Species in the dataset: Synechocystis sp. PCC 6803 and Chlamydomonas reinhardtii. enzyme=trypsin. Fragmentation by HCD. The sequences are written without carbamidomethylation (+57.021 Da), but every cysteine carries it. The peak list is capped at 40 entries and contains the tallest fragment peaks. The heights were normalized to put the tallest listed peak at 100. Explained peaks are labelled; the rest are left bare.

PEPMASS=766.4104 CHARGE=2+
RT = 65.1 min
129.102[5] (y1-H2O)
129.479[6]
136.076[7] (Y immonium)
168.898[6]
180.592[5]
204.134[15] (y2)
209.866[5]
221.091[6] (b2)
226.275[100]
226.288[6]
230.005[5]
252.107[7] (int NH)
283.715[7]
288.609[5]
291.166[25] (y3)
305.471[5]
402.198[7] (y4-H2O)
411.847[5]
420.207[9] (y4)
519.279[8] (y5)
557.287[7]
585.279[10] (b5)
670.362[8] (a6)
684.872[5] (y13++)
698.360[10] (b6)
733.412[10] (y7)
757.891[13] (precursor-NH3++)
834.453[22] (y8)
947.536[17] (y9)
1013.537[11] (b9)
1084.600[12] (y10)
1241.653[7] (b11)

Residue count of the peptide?
It has 14 residues.

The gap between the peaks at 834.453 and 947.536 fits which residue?
gap=113.083; residue=leucine or isoleucine (L/I); residue mass=113.084

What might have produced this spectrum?
YGLNHITTLVESGK
Reliability: 99%

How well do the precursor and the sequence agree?
That is an error of +1.3 ppm, since the calculated m/z is 766.4094.

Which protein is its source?
60S ribosomal protein L7a (CHLRE_12g529651v5, A0A2K3D4Q4, Chlamydomonas reinhardtii), residues 67 to 80.

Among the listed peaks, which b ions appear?
b2, b5, b6, b9 and b11.

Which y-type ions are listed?
y2, y3, y4, y5, y7, y8, y9, y10 and y13.